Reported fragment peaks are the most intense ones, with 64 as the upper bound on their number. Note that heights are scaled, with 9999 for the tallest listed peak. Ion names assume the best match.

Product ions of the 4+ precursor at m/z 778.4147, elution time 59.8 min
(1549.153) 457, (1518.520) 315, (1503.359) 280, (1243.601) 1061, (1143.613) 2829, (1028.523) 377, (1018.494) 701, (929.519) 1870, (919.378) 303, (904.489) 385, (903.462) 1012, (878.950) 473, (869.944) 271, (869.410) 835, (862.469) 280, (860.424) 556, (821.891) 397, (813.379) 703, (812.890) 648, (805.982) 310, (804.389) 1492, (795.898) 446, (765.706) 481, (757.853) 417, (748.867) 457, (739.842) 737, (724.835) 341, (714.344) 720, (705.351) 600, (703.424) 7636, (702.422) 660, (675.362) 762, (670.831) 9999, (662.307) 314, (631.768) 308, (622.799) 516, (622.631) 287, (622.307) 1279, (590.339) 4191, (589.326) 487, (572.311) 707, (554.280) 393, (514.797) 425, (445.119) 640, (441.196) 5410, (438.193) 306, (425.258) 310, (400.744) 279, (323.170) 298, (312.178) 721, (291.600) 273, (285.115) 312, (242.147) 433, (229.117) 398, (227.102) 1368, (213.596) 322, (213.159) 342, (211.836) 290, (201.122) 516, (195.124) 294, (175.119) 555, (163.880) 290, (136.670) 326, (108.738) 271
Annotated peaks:
- 175.12: y1
- 201.12: int(LD-CO)
- 213.16: int(LV)
- 227.10: int(PE)
- 229.12: int(LD)
- 242.15: int(IQ)
- 312.18: y2
- 323.17: int(PPQ)
- 425.26: y3
- 438.19: int(PPQD)
- 441.20: int(PEVD)
- 554.28: int(PEVDL)
- 590.34: b3
- 622.31: y10 2+
- 622.80: y10 2+ M+1
- 662.31: y11-NH3 2+
- 670.83: y11 2+
- 675.36: y5
- 703.42: b4
- 705.35: y12-H2O 2+
- 714.34: y12 2+
- 748.87: y13-H2O 2+
- 757.85: y13 2+
- 804.39: y6
- 812.89: y14-H2O 2+
- 813.38: y14-NH3 2+
- 821.89: y14 2+
- 869.41: y15-H2O 2+
- 903.46: y7
- 929.52: b6
- 1018.49: y8
- 1143.61: b8
- 1243.60: y10
Peptide call: [+304.2054]-GLDIPEVDLVIQSSPPQDVESYIHR
Match confidence: secure, 99%
Monoisotopic mass: 3109.6238 Da; Precursor error: +1.9 ppm; Bond coverage: 16 of 24; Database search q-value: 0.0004; Neutral mass: 3109.630 Da; Stretches of unproven order: G1-D3, P5-E6, V7-D8, L9-I11, P16-Q17, S21-Y22

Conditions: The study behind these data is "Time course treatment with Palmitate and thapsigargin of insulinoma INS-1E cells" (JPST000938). The sample was prepared from Rattus rattus. Sample details: material: INS-1E insulinoma cells; strain: INS-1E. Enzymatic digestion was performed using trypsin. Fragmentation: HCD; instrument: LTQ Orbitrap Velos.